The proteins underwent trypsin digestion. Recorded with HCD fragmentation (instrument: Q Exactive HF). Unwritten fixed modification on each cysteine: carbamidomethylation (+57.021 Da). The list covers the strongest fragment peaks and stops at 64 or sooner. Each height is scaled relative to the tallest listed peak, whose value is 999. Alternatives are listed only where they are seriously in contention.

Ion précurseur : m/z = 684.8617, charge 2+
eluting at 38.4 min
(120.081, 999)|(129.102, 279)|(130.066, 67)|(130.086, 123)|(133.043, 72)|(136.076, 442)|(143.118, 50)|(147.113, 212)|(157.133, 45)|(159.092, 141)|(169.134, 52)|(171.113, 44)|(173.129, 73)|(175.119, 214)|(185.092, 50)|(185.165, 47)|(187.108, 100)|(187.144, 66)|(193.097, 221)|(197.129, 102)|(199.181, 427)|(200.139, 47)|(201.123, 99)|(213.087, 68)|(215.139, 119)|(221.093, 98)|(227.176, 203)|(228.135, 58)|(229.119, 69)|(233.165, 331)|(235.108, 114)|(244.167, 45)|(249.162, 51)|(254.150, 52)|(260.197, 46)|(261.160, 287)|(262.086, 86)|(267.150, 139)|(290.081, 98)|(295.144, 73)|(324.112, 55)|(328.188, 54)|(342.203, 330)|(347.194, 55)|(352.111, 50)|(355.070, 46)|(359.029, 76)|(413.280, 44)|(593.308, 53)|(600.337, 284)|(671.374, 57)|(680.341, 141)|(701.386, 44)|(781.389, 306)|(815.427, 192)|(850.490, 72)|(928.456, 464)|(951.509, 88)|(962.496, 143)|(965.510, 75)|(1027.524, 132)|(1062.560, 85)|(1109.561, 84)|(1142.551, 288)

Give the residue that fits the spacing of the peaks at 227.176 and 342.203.
Taking the difference yields 115.027, in agreement with aspartate (D), residue mass 115.027.

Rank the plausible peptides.
LLDVFTSTVMSR
Assignment confidence: almost certain, 99%

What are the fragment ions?
- 120.081: imm. F
- 928.456: y8
- 199.181: a2
- 342.203: b3
- 781.389: y7
- 1142.551: y10
- 175.119: y1
- 227.176: b2
- 680.341: y6
- 1027.524: y9
- 671.374: b6-H2O
- 328.188: internal LDV
- 593.308: y5
Looks chimeric with: IFFFGSAPGVAEK (2+, m/z 685.36): y1 147.113, b2 261.160, y3 347.194, y6 600.337, y9 815.427, y10 962.496, y11 1109.561